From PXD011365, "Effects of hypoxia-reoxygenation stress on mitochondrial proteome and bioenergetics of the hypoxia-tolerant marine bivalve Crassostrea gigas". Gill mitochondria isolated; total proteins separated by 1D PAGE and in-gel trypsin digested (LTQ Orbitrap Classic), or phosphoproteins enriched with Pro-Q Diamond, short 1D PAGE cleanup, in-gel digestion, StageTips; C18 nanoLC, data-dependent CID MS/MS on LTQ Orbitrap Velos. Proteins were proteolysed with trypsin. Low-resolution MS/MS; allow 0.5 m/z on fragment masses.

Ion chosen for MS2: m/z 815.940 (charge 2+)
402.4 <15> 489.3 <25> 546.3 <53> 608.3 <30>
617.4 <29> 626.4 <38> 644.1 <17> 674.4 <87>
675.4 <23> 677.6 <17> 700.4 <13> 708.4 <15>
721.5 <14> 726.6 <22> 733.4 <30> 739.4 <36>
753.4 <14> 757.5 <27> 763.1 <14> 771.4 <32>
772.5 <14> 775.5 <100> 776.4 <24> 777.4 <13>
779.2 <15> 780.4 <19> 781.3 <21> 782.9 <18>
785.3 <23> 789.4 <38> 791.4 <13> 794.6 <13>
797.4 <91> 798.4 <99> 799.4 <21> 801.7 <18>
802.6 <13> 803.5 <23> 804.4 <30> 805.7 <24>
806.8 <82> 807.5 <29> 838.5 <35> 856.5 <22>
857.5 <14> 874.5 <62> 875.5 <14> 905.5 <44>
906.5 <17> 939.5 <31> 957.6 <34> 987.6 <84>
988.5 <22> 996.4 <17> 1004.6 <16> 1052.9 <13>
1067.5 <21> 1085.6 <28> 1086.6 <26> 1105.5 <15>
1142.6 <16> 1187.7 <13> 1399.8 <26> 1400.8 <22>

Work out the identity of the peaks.
402.4 = y4+, 489.3 = y5+ +S, 546.3 = y6+ +G, 617.4 = y7+ +A, 674.4 = y8+ +G, 775.5 = y9+ +T, 874.5 = y10+ +V, 987.6 = y11+ +L, 1187.7 = y13+ +TV, 757.5 = b8+, 856.5 = b9+ +V, 957.6 = b10+ +T, 1085.6 = b12+ +GA, 1142.6 = b13+ +G, 1399.8 = b16+ +SGI, 626.4 = b7-H2O+, 739.4 = b8-H2O+, 838.5 = b9-H2O+, 806.8 = precursor-H2O++, 675.4 = y8+ M+1, 776.4 = y9+ M+1, 857.5 = b9+ M+1, 875.5 = y10+ M+1, 988.5 = y11+ M+1, 1400.8 = b16+ M+1

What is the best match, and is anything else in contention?
SVAGETVLVTGAGSGIGR (confident, 99%)

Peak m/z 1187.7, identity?
m/z 1187.7 is identified as y13+, representing the last 13 residues (TVLVTGAGSGIGR), charge 1+.

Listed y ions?
y4, y5, y6, y7, y8, y9, y10, y11 and y13.

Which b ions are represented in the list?
b8, b9, b10, b12, b13 and b16.

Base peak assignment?
The ion y9+ gives the peak at m/z 775.5; it corresponds to the last 9 residues (TGAGSGIGR), charge 1+.